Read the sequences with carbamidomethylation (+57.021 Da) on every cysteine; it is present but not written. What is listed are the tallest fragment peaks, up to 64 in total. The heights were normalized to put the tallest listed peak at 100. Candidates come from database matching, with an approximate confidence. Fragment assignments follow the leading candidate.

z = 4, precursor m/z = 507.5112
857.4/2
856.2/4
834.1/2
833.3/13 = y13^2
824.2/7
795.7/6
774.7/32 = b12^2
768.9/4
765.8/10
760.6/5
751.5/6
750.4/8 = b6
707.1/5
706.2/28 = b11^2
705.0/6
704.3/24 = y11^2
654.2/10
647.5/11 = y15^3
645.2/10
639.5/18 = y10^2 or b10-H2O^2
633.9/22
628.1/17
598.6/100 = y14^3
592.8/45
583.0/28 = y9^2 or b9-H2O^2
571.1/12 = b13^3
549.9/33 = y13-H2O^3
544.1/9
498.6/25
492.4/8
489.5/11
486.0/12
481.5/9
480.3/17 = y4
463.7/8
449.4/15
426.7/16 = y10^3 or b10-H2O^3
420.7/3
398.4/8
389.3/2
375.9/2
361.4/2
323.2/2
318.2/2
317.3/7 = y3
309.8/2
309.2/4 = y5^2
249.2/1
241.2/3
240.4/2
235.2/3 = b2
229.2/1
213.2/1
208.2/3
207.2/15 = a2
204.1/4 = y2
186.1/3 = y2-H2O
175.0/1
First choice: SFKEEEIYRIDHYLGK, 99%
Modified residues: none | Chemical formula: C93H139N23O28 | Error: -0.1 ppm | Bond coverage: 9 of 15 | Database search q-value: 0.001 | Organism: Staphylococcus aureus | Order taken from the database: I7-D11, G15-K16

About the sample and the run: organism=Staphylococcus aureus subsp. aureus str. Newman. Sample conditions: strain: Newman; material: cells; medium: chemically defined medium without methionine; treatment: methionine addition after methionine deprivation; dose: 10 mM methionine. The digesting enzyme was trypsin. MS2 resolution: low (0.5 m/z tolerance).